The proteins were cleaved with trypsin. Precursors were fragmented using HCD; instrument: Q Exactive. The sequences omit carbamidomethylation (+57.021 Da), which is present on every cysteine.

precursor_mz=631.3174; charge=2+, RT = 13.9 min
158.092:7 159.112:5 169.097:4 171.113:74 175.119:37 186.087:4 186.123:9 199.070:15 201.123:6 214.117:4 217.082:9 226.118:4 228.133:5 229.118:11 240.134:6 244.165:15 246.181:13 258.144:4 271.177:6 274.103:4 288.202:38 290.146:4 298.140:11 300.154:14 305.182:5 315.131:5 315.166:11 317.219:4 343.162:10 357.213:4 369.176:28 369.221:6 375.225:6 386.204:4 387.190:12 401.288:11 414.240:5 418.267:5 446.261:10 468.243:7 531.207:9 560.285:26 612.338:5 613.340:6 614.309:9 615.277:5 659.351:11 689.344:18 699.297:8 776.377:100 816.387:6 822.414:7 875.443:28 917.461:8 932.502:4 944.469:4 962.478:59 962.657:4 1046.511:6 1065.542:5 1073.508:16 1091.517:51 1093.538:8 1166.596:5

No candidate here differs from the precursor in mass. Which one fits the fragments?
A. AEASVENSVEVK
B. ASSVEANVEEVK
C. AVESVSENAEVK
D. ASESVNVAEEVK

The answer is C, AVESVSENAEVK.

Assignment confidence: very high, 99%
Fragment assignments:
  158.092 internal-NA-CO
  171.113 b2
  186.087 internal-NA
  199.070 internal-ES-H2O
  201.123 internal-VE-CO
  217.082 internal-ES
  229.118 internal-VE
  246.181 y2
  300.154 b3
  315.131 internal-ENA
  357.213 y3-H2O
  369.176 b4-H2O
  375.225 y3
  387.190 b4
  446.261 y4
  468.243 b5-H2O
  689.344 y6
  776.377 y7
  875.443 y8
  944.469 y9-H2O
  962.478 y9
  1073.508 y10-H2O
  1091.517 y10